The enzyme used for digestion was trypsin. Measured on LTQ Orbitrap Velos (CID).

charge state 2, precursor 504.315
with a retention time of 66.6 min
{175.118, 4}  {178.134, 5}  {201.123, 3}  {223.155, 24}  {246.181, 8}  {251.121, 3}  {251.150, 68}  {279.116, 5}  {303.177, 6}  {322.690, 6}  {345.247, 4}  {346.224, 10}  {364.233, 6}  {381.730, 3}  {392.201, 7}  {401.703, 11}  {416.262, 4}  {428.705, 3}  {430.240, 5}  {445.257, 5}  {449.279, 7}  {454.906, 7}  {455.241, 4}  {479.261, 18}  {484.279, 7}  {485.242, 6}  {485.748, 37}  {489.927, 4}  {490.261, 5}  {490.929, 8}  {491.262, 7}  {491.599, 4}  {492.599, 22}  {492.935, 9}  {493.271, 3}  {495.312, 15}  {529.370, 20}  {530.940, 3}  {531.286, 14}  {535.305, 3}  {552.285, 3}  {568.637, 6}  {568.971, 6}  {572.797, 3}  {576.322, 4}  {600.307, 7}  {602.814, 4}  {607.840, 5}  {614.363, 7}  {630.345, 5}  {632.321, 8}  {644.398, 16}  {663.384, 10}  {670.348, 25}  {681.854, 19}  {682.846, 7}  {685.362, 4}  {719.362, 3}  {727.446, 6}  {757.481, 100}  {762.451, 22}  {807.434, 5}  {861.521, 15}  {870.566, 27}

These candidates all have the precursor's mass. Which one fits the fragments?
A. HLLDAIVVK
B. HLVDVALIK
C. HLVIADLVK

A, which is HLLDAIVVK. A count of matched b and y ions gives 13 for A, 4 for B and 7 for C.

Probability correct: 99%
Fragment assignments: 223.155: a2+ | 246.181: y2+ | 251.150: b2+ | 345.247: y3+ | 346.224: b3-H2O+ | 364.233: b3+ | 381.730: b7++ | 479.261: b4+ | 495.312: precursor-H2O++ | 529.370: y5+ | 644.398: y6+ | 663.384: b6+ | 757.481: y7+ | 762.451: b7+ | 861.521: b8+ | 870.566: y8+